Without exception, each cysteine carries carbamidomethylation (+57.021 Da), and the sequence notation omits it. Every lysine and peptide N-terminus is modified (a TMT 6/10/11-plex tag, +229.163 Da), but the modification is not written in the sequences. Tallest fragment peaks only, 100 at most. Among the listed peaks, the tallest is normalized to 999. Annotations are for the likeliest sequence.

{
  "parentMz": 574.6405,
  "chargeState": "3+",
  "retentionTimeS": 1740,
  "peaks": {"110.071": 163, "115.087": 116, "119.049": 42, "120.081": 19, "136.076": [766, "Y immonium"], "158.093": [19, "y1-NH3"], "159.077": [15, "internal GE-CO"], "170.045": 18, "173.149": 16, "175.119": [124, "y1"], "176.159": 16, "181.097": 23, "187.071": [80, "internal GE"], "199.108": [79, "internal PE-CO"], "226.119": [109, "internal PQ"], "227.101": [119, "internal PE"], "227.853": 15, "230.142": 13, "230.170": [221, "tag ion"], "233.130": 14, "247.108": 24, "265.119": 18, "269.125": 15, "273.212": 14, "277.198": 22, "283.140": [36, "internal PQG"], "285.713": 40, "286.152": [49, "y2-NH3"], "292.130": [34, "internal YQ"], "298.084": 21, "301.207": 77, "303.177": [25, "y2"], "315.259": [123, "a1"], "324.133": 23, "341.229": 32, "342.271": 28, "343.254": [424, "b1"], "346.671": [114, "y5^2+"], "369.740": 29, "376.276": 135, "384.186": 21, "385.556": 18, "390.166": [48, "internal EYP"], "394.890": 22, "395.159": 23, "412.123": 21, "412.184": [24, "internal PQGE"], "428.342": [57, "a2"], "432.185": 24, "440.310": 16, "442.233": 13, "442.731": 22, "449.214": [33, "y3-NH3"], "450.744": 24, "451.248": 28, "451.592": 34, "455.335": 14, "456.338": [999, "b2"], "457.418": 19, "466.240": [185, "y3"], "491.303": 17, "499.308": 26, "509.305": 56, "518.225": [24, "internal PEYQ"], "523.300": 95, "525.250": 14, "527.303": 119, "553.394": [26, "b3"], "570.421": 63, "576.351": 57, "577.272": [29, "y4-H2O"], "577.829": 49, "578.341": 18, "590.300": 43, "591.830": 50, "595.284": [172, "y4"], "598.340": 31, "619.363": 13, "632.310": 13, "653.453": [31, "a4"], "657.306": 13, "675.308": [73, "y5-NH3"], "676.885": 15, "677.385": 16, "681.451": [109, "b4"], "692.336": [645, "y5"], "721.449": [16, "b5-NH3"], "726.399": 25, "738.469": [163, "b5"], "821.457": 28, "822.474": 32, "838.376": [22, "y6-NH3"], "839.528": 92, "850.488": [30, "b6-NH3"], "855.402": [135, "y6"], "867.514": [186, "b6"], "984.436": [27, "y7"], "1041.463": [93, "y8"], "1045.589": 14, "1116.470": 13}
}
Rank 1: ILPQGEYPEYQR [0.99]
Share of listed intensity explained: 72% | Backbone bonds with an ion: 11 of 11 | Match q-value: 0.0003 | Precursor neutral mass: 1720.900 Da

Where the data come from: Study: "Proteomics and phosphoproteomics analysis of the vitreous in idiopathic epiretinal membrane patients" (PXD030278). organism=Homo sapiens. Vitreous lysed with protease and phosphatase inhibitors, acetone-precipitated, trypsin-digested, TMT-labelled, high-pH RP fractionated into 9 fractions, IMAC phosphopeptide enrichment; nanoLC-MS/MS on Orbitrap Exploris 480 with FAIMS, DDA HCD. The sample: material: vitreous humor. Protease: trypsin. Instrument and fragmentation method: Orbitrap Exploris 480, HCD.